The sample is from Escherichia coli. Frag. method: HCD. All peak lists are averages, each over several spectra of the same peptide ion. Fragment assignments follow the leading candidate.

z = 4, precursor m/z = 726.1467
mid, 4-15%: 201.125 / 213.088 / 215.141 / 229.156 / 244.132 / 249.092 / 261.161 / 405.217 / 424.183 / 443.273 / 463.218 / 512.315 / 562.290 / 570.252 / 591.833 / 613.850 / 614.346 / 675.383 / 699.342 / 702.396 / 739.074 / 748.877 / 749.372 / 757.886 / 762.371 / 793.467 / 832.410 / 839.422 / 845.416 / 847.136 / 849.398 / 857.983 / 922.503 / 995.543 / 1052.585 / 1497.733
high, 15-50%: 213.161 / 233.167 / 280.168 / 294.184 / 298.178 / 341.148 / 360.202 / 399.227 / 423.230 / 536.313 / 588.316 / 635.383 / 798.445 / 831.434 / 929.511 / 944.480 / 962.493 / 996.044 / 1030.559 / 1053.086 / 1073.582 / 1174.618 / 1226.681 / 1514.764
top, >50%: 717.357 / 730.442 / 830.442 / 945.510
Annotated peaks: 294.18 = y2, 423.23 = y3, 536.31 = y4, 635.38 = y5, 798.45 = y6, 945.51 = y7, 1073.58 = y8, 1174.62 = y9, 1514.76 = y12, 757.89 = y12^2+, 839.42 = y13^2+, 215.14 = b2, 1052.59 = b18^2+, 405.22 = y3-H2O, 1497.73 = y12-NH3, 748.88 = y12-H2O^2+, 749.37 = y12-NH3^2+, 944.48 = y15-H2O^2+, 341.15 = int PDQ, 399.23 = int VIAD, 463.22 = int ADIY, 570.25 = int PDQTQ, 1053.09 = b18^2+ iso1
Best match: LTELKKVIADIYPDQTQFYVIEFK
How sure: probable, 90%
Formula: C138H213N29O39
Intensity explained: 33%
Cleavages seen: 11 of 23